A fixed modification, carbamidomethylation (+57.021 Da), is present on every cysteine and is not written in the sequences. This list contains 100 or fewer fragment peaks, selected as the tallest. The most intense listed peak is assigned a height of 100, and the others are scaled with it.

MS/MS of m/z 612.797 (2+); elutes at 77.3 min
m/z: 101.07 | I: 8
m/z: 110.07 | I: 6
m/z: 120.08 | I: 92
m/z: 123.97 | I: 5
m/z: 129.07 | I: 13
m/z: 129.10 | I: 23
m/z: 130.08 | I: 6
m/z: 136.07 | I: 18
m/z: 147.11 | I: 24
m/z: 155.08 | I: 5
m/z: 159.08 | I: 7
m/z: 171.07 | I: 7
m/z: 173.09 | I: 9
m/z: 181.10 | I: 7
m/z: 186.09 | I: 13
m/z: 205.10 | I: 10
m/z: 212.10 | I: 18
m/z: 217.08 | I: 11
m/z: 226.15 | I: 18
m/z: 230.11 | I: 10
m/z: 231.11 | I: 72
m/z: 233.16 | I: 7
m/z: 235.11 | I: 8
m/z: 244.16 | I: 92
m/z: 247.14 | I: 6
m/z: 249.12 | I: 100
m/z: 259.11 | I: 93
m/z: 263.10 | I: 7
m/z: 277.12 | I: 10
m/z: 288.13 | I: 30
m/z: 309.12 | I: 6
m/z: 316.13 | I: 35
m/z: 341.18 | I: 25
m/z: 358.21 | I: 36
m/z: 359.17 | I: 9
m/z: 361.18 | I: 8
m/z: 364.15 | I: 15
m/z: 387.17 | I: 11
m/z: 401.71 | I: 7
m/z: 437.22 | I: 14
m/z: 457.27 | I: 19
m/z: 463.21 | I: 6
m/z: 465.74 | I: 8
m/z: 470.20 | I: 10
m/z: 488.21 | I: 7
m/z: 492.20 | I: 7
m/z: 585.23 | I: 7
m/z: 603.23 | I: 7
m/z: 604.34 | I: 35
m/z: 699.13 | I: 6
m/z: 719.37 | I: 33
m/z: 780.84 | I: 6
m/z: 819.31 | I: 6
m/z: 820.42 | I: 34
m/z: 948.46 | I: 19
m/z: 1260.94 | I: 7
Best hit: EFGATDFVNPK (prob. 99%)
Modifications: none
Bond coverage: 8 of 10
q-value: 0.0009
Labelled peaks: GA-CO internal 101.07, imm(F) 120.08, GA internal 129.07, y1-H2O 129.10, y1-NH3 130.08, y1 147.11, AT-H2O internal 155.08, AT internal 173.09, FG internal 205.10, NP internal 212.10, TD internal 217.08, y2-H2O 226.15, GAT internal 230.11, DF-CO internal 235.11, y2 244.16, FV internal 247.14, a2 249.12, b2-H2O 259.11, DF internal 263.10, b2 277.12, b3-H2O 316.13, y3-NH3 341.18, y3 358.21, TDF internal 364.15, b4-H2O 387.17, y7-H2O^2+ 401.71, y8-H2O^2+ 437.22, y4 457.27, TDFV internal 463.21, y9-H2O^2+ 465.74, b5-H2O 488.21, y5 604.34, y6 719.37, y7 820.42

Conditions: Proteins were proteolysed with trypsin. Spectra were recorded on Q Exactive using HCD fragmentation.